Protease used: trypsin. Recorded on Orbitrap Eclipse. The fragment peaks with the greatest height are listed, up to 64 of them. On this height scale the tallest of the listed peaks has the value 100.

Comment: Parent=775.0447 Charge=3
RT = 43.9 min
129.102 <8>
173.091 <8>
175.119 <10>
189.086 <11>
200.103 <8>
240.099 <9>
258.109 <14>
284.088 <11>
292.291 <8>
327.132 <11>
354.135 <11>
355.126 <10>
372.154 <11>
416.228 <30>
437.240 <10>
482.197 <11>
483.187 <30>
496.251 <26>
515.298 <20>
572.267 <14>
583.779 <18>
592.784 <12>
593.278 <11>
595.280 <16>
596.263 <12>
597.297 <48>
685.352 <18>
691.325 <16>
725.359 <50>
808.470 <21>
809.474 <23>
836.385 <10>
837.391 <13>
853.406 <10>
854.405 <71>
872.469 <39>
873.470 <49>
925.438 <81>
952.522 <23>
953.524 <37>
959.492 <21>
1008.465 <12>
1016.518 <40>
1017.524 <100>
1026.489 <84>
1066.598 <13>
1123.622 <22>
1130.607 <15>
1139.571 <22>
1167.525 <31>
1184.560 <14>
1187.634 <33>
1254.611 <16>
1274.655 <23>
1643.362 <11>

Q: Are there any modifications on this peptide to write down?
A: No.

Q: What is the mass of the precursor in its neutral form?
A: Applying (m/z − 1.00728) × 3 yields 2322.112 Da.

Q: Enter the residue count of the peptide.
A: A total of 21 residues.

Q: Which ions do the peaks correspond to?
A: 175.119 (y1 +R), 496.251 (y4 +GTY), 597.297 (y5 +T), 725.359 (y6 +Q), 854.405 (y7 +E), 925.438 (y8 +A), 1026.489 (y9 +T), 1139.571 (y10 +I), 1254.611 (y11 +D), 372.154 (b4), 1184.560 (b11), 592.784 (b11++), 836.385 (y7-H2O), 1008.465 (y9-H2O), 284.088 (b3-NH3), 354.135 (b4-H2O), 355.126 (b4-NH3), 482.197 (b5-H2O), 483.187 (b5-NH3), 595.280 (b6-H2O), 596.263 (b6-NH3), 853.406 (b8-NH3), 1167.525 (b11-NH3), 583.779 (b11-H2O++), 691.325 (b13-NH3++), 173.091 (internal-TA), 200.103 (internal-AQ), 240.099 (internal-EQ-H2O), 258.109 (internal-EQ)

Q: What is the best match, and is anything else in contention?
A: QGDAQLKEQADITAEQTGTYR
How sure: very strong, 99%

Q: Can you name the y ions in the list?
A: y1, y4, y5, y6, y7, y8, y9, y10 and y11.

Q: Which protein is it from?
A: Carrier superfamily protein (TGME49_208560, S8FC35), residues 529 to 549.

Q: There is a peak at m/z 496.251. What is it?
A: The peak at m/z 496.251 is the ion y4, which here means the last 4 residues (GTYR), charge 1+.